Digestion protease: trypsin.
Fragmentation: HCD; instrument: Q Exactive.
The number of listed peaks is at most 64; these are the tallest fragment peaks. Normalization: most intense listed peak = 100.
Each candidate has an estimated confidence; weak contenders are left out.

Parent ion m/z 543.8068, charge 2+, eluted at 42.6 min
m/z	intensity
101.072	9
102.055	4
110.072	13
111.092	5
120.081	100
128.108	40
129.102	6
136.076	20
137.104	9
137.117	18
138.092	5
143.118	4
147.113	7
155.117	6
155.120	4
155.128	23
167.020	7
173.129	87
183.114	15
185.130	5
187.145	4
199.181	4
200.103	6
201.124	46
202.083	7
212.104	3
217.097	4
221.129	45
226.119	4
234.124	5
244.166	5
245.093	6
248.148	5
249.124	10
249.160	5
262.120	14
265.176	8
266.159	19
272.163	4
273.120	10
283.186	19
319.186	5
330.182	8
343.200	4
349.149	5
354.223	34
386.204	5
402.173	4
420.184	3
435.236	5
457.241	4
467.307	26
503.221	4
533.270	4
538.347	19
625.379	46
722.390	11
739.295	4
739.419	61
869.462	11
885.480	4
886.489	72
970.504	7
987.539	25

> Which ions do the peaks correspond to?
155.128 -> y1; 283.186 -> y2; 354.223 -> y3; 467.307 -> y4; 538.347 -> y5; 625.379 -> y6; 739.419 -> y7; 886.489 -> y8; 987.539 -> y9; 201.124 -> b2; 137.117 -> y1-H2O; 265.176 -> y2-H2O; 266.159 -> y2-NH3; 722.390 -> y7-NH3; 869.462 -> y8-NH3; 435.236 -> y8-NH3++; 970.504 -> y9-NH3; 183.114 -> b2-H2O; 330.182 -> b3-H2O; 173.129 -> a2; 185.130 -> internal AL; 200.103 -> internal AQ; 202.083 -> internal NS; 221.129 -> internal TF-CO; 234.124 -> internal FN-CO; 249.124 -> internal TF; 262.120 -> internal FN; 272.163 -> internal SAL; 273.120 -> internal NSA; 343.200 -> internal SALA; 349.149 -> internal FNS; 386.204 -> internal NSAL; 101.072 -> Imm-Q; 120.081 -> Imm-F

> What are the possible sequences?
VTFNSALAQK(+8)
Chance of being right: 99%